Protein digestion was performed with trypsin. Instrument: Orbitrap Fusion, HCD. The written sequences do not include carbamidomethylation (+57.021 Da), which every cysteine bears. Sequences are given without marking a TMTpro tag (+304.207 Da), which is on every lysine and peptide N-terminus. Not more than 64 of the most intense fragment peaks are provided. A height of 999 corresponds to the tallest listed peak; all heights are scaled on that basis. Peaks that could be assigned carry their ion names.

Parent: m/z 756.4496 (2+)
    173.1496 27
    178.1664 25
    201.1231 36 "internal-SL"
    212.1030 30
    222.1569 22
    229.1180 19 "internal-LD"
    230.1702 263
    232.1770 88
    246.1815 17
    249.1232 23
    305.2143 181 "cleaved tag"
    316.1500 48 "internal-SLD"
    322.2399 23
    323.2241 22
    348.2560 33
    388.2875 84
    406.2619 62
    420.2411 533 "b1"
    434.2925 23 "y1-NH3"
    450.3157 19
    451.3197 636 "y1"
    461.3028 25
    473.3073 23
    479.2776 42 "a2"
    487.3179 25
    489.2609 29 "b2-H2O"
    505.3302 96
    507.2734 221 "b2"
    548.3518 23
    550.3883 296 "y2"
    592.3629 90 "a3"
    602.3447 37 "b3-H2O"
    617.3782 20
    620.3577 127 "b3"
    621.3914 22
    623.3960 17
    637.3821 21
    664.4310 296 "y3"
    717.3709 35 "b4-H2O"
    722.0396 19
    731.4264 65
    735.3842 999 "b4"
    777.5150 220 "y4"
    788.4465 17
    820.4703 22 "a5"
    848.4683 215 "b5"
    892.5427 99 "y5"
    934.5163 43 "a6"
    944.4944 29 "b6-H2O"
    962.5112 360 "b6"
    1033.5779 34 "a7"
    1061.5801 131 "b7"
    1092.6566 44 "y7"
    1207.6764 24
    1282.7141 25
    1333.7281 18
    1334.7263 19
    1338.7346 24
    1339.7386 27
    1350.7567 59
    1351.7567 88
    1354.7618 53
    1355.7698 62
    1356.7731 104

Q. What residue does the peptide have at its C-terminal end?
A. Lysine, written K.

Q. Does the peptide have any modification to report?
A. None.

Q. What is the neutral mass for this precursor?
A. It is 1510.885 Da, since (m/z − 1.00728) × 2 gives that value.

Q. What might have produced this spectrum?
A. {"DSLDINVK": "near certain"}

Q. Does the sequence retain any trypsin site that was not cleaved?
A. Missed sites: 0.

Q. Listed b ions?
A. b1, b2, b3, b4, b5, b6 and b7.